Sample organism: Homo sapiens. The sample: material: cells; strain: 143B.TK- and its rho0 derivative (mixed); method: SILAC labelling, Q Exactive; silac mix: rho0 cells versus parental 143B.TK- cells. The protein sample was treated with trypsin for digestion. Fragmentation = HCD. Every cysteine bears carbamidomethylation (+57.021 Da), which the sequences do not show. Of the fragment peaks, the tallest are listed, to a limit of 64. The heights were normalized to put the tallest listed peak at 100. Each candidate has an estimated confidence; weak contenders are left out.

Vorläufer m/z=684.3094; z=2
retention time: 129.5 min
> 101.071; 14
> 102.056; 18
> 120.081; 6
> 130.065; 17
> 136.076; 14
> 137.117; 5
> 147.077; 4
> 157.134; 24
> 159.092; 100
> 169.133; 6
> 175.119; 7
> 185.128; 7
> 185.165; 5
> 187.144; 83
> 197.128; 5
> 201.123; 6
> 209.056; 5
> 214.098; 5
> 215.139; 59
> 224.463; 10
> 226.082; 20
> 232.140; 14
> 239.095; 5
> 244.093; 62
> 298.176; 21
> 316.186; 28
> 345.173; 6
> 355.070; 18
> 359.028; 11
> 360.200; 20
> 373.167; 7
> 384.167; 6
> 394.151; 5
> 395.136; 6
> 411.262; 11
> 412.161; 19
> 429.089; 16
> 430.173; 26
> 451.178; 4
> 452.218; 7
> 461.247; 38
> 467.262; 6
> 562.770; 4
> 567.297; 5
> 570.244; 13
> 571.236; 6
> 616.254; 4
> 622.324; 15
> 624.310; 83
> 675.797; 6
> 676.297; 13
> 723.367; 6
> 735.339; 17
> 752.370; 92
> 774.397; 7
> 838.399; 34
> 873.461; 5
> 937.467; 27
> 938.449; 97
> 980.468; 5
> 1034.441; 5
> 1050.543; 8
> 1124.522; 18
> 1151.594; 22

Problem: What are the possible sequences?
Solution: ENWWQYTQGR (confident, 99%)

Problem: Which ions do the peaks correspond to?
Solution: 175.12: y1 | 232.14: y2 | 360.20: y3 | 461.25: y4 | 624.31: y5 | 752.37: y6 | 938.45: y7 | 1124.52: y8 | 562.77: y8++ | 244.09: b2 | 430.17: b3 | 616.25: b4 | 735.34: y6-NH3 | 226.08: b2-H2O | 412.16: b3-H2O | 102.06: a1 | 675.80: precursor-NH3++ | 345.17: int WW-CO | 373.17: int WW | 101.07: imm. Q | 136.08: imm. Y | 159.09: imm. W

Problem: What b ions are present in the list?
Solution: b2, b3 and b4.

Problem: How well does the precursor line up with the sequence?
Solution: Theoretical m/z 684.3100; mass error -0.9 ppm.

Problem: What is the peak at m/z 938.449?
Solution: Ion: y7. m/z: 938.449. Corresponds to the last 7 residues (WQYTQGR), charge 1+.

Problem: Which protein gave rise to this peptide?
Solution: [Pyruvate dehydrogenase [acetyl-transferring]]-phosphatase 1, mitochondrial (PDP1, Q9P0J1), residues 60 to 69.